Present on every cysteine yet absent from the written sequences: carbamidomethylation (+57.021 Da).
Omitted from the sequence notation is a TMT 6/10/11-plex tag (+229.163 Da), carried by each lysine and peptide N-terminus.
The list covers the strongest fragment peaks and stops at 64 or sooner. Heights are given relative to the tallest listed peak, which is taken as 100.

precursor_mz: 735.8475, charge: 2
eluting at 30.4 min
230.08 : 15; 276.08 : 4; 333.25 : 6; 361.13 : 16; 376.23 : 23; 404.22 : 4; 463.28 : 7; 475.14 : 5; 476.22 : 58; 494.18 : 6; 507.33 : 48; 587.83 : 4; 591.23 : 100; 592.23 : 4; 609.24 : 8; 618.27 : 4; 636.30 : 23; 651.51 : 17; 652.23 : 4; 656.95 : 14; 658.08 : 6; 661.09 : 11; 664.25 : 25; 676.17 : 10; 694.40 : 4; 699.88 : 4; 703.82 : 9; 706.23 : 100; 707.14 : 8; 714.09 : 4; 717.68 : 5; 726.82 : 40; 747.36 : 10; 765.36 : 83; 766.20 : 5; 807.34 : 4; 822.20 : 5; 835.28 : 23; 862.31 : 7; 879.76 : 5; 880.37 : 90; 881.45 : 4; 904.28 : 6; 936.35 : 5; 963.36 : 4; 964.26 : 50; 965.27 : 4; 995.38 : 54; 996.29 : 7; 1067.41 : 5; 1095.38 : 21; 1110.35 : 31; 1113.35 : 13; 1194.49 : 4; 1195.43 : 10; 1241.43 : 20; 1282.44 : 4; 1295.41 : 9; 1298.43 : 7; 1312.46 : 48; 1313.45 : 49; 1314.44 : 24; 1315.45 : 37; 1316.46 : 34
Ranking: {"MDDDEEMK": "confident, 99%"}
Modifications: only the fixed ones
Error: +1.4 ppm
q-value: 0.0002
Residues whose order the peaks leave open: none
Peak labels:
230.08 : 15 unassigned; 276.08 : 4 unassigned; 333.25 : 6 a1; 361.13 : 16 b1; 376.23 : 23 y1; 404.22 : 4 unassigned; 463.28 : 7 unassigned; 475.14 : 5 unassigned; 476.22 : 58 b2; 494.18 : 6 unassigned; 507.33 : 48 y2; 587.83 : 4 unassigned; 591.23 : 100 b3; 592.23 : 4 b3 iso1; 609.24 : 8 unassigned; 618.27 : 4 y3-H2O; 636.30 : 23 y3; 651.51 : 17 unassigned; 652.23 : 4 unassigned; 656.95 : 14 unassigned; 658.08 : 6 unassigned; 661.09 : 11 unassigned; 664.25 : 25 unassigned; 676.17 : 10 unassigned; 694.40 : 4 unassigned; 699.88 : 4 unassigned; 703.82 : 9 unassigned; 706.23 : 100 b4; 707.14 : 8 b4 iso1; 714.09 : 4 unassigned; 717.68 : 5 unassigned; 726.82 : 40 parent-H2O++; 747.36 : 10 y4-H2O; 765.36 : 83 y4; 766.20 : 5 y4 iso1; 807.34 : 4 a5; 822.20 : 5 unassigned; 835.28 : 23 b5; 862.31 : 7 y5-H2O; 879.76 : 5 unassigned; 880.37 : 90 y5; 881.45 : 4 y5 iso1; 904.28 : 6 unassigned; 936.35 : 5 a6; 963.36 : 4 unassigned; 964.26 : 50 b6; 965.27 : 4 b6 iso1; 995.38 : 54 y6; 996.29 : 7 y6 iso1; 1067.41 : 5 a7; 1095.38 : 21 b7; 1110.35 : 31 y7; 1113.35 : 13 unassigned; 1194.49 : 4 unassigned; 1195.43 : 10 unassigned; 1241.43 : 20 unassigned; 1282.44 : 4 unassigned; 1295.41 : 9 unassigned; 1298.43 : 7 unassigned; 1312.46 : 48 unassigned; 1313.45 : 49 unassigned; 1314.44 : 24 unassigned; 1315.45 : 37 unassigned; 1316.46 : 34 unassigned

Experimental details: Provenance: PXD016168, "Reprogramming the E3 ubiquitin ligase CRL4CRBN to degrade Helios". The material is from Homo sapiens. Sample conditions: run type: fraction series; strain: Jurkat; material: cells; health: T-cell acute lymphoblastic leukemia cell line; time: 4 hours; tmt channels: vehicle (DMSO) x3, ALV1 1 µM, ALV2 1 µM; fraction: 1. The protein sample was treated with trypsin for digestion. Mass spectrometer Orbitrap Fusion Lumos, fragmentation CID. Expect fragment mass errors of up to 0.5 m/z.